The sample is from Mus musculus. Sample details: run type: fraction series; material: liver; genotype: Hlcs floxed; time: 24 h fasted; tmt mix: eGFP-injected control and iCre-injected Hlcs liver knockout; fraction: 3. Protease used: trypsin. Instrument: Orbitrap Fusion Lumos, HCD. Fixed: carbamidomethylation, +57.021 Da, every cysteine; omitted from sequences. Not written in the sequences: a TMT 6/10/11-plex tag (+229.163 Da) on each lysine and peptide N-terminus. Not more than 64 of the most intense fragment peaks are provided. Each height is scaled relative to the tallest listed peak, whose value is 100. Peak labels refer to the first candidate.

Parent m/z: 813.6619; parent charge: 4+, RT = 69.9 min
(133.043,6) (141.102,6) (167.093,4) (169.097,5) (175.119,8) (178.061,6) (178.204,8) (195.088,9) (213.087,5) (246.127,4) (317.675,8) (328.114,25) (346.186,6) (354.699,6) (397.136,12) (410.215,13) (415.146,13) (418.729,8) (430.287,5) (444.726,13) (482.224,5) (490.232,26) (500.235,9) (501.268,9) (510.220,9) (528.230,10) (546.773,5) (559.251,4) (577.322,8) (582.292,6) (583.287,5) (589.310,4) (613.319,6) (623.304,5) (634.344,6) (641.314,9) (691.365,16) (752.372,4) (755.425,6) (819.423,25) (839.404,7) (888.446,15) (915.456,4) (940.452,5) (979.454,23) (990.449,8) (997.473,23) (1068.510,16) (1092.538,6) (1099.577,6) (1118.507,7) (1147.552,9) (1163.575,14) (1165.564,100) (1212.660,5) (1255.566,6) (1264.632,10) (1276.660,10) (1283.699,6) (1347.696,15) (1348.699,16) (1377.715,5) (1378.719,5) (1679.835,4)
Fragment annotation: {"175.119": "y1", "589.310": "y4", "752.372": "y5", "839.404": "y6", "940.452": "y7", "997.473": "y8", "1068.510": "y9", "1165.564": "y10", "583.287": "y10(2+)", "1264.632": "y11", "1377.715": "y12", "430.287": "b2", "577.322": "b3", "634.344": "b4", "691.365": "b5", "819.423": "b6", "979.454": "b7", "1092.538": "b8", "1163.575": "b9", "1276.660": "b10", "1347.696": "b11", "1147.552": "y10-H2O", "755.425": "b6-CH4SO", "915.456": "b7-CH4SO", "1099.577": "b9-CH4SO", "1212.660": "b10-CH4SO", "1283.699": "b11-CH4SO", "141.102": "internal AP-CO", "169.097": "internal AP", "213.087": "internal PD", "328.114": "internal PDD", "415.146": "internal PDDS", "528.230": "internal PDDSL", "641.314": "internal PDDSLL", "133.043": "Imm-C(cam)", "1348.699": "b11 M+1", "1378.719": "y12 M+1"}
Putative peptide: VTM[Oxidation]GGQCIALAPDDSLLVPAGTSYVWER, very strong
Matched intensity: 67%